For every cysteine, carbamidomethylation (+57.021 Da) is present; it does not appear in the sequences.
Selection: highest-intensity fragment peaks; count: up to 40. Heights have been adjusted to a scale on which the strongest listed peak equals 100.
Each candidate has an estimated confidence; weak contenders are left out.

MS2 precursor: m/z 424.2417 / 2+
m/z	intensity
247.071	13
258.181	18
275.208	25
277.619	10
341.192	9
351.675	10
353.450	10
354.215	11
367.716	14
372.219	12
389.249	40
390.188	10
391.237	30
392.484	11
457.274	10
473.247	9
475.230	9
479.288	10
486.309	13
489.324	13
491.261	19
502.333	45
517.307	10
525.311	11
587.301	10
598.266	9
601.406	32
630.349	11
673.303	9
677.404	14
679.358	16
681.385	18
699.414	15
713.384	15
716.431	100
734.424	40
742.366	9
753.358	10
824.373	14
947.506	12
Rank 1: MDVLNKK
Posterior probability: 99%
Competing matches: none in contention
Mods: none
Elemental formula: C36H66N10O11S
Measured neutral mass: 846.469 Da
Order not fixed by the main ion series: none
Marked peaks: 247.071 is b2 | 258.181 is y2-NH3 | 275.208 is y2 | 372.219 is y3-NH3 | 389.249 is y3 | 502.333 is y4 | 601.406 is y5 | 699.414 is y6-NH3 | 716.431 is y6

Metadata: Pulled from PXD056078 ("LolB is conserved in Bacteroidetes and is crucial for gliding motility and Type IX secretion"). Species: Flavobacterium johnsoniae. Digest: trypsin. Instrument of acquisition: timsTOF Pro.